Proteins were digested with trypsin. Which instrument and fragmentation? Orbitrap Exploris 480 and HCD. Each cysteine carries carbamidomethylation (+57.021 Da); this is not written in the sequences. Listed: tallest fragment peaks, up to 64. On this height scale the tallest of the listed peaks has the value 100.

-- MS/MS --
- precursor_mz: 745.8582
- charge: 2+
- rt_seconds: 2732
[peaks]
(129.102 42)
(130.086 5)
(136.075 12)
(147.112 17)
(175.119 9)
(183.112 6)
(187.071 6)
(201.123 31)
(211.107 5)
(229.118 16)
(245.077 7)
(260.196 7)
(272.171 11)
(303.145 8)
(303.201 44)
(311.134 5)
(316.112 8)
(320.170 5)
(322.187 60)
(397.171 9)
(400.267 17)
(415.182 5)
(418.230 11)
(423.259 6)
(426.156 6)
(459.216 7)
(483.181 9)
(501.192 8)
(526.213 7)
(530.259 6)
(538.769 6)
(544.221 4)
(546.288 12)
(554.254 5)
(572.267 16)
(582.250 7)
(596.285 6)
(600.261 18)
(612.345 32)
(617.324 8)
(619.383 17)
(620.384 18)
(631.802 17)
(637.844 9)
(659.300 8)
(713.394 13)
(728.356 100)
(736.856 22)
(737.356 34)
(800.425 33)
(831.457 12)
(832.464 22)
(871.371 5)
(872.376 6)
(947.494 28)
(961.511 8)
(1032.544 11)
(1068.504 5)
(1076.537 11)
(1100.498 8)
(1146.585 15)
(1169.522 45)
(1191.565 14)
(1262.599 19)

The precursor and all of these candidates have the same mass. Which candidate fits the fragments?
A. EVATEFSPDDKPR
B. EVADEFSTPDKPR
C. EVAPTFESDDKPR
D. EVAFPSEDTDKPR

Choice B, EVADEFSTPDKPR.

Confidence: almost certain, 99%
Fragment ions:
- y_1, 175.119
- a_2, 201.123
- b_2-H2O, 211.107
- b_2, 229.118
- y_2, 272.171
- ADE internal, 316.112
- b_4-H2O, 397.171
- y_3, 400.267
- b_4, 415.182
- b_5-H2O, 526.213
- y_9-NH3^2+, 530.259
- y_9^2+, 538.769
- b_5, 544.221
- y_10^2+, 596.285
- y_5, 612.345
- y_11^2+, 631.802
- y_6, 713.394
- parent-H2O^2+, 736.856
- parent-H2O^2+ isotope, 737.356
- y_7, 800.425
- y_8, 947.494
- y_9, 1076.537
- y_10, 1191.565
- y_11, 1262.599
Another precursor seems to contribute: TDKNAEPDPVYIK (2+, m/z 745.38): y_1 147.112, y_2 260.196, y_3 423.259, b_4 459.216, y_5 619.383, b_6 659.300, y_7 831.457